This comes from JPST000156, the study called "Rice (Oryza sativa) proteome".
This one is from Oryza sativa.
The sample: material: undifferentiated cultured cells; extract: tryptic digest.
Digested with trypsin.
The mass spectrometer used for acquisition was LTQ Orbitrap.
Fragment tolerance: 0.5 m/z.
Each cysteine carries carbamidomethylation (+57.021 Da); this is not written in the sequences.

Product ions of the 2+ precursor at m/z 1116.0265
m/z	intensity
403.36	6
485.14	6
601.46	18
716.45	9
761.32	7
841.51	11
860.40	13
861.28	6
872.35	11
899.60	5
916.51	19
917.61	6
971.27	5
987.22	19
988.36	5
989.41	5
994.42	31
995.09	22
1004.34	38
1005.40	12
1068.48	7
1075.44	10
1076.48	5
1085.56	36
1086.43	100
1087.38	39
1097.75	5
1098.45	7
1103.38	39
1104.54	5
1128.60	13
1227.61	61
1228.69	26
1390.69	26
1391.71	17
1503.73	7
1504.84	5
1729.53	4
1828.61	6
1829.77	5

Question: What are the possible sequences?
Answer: NEPEEELYVPDTVDVVGGNR
P(correct): 99%
Runners-up: none close

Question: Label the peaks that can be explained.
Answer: 403.36 y4, 485.14 y5-17, 601.46 y6, 716.45 y7, 841.51 b7, 872.35 y16-18^2, 899.60 y9-17, 916.51 y9, 917.61 y9+i, 987.22 b8-17, 988.36 b8-17+i, 994.42 y18^2, 1004.34 b8, 1005.40 b8+i, 1075.44 a9, 1085.56 b9-18, 1086.43 b9-17, 1087.38 b9-17+i, 1103.38 b9, 1104.54 b9+i, 1128.60 y11, 1227.61 y12, 1228.69 y12+i, 1390.69 y13, 1391.71 y13+i, 1503.73 y14, 1504.84 y14+i, 1828.61 b16, 1829.77 b16+i

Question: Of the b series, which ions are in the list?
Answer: b7, b8, b9 and b16.

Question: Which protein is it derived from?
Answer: GTP-binding protein Rab7a (Os05g0516600, Q0DGR3), residues 179 to 198.